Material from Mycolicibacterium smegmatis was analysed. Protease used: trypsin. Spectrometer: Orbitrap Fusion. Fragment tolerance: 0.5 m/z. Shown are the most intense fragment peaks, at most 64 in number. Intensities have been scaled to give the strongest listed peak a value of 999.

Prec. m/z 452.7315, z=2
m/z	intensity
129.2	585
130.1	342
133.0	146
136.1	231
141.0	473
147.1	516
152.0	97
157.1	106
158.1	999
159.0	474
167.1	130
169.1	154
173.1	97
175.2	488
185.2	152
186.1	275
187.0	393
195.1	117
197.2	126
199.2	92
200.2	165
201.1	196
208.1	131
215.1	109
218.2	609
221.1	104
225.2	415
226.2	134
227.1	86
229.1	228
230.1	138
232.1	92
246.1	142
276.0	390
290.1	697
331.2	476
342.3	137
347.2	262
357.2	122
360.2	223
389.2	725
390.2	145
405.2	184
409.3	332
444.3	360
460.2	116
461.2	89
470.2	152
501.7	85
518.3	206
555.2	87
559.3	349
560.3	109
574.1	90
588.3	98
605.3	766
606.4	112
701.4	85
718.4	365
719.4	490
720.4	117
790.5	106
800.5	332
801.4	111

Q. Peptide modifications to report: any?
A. Yes, it carries carbamidomethylation on C3.

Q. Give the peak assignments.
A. y1 = 147.1 | y2 = 218.2 | y3 = 331.2 | y4 = 444.3 | y5 = 559.3 | y6 = 719.4 | y6^2 = 360.2 | y7 = 790.5 | b2 = 186.1 | y1-18 = 129.2 | y2-18 = 200.2 | y2-17 = 201.1 | b2-17 = 169.1 | a2 = 158.1 | y5 M+1 = 560.3 | y6 M+1 = 720.4

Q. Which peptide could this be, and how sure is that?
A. NAC[Carbamidomethyl]DLLAK - confident

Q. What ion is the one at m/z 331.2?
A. m/z 331.2 is y3: the last 3 residues (LAK), charge 1+.

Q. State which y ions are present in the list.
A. y1, y2, y3, y4, y5, y6 and y7.

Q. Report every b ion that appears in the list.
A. b2.

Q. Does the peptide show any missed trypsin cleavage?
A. Missed cleavages: none.